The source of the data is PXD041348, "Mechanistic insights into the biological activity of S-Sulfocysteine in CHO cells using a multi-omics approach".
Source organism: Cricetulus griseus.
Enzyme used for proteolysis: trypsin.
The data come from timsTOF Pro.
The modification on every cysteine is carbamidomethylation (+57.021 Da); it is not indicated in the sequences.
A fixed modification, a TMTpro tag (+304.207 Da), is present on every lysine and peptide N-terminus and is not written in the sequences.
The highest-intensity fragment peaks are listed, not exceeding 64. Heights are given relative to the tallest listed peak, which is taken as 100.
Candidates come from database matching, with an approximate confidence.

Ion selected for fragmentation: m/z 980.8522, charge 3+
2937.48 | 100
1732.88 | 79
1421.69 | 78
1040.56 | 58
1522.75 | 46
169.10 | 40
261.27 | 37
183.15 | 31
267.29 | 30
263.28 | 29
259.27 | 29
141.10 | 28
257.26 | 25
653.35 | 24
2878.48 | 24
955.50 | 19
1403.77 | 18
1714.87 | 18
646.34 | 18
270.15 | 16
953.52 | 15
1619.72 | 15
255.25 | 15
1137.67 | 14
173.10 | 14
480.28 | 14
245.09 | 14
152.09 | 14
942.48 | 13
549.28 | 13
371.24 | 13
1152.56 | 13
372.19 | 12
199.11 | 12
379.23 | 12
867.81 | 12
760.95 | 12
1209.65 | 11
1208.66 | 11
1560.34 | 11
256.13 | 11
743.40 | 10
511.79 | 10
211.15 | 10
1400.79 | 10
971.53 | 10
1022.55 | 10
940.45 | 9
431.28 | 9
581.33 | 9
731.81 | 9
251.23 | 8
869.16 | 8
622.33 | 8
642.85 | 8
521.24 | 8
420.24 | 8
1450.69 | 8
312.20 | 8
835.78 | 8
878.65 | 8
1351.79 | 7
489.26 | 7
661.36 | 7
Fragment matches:
653.35,y5
1152.56,y10
1421.69,y13
1522.75,y14
1732.88,y16
420.24,b1
549.28,b2
646.34,b3
743.40,b4
953.52,b6
1040.56,b7
1208.66,b9
1714.87,y16-H2O
942.48,y18-NH3(2+)
1022.55,b7-H2O
1400.79,b11-H2O
256.13,internal-SPA
379.23,internal-PAPL
480.28,internal-PAPLT
581.33,internal-PLTPAT
Possible sequences:
- DEPPPLSPAPLTPATPSSLDPFFSR, 90%
Mods: only the fixed ones
Calculated monoisotopic mass: 2939.5241 Da
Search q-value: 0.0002
Precursor neutral mass: 2939.535 Da
Residues whose order the peaks leave open: P5-L6, P8-A9, P10-L11, P13-T15, P16-D20, P21-R25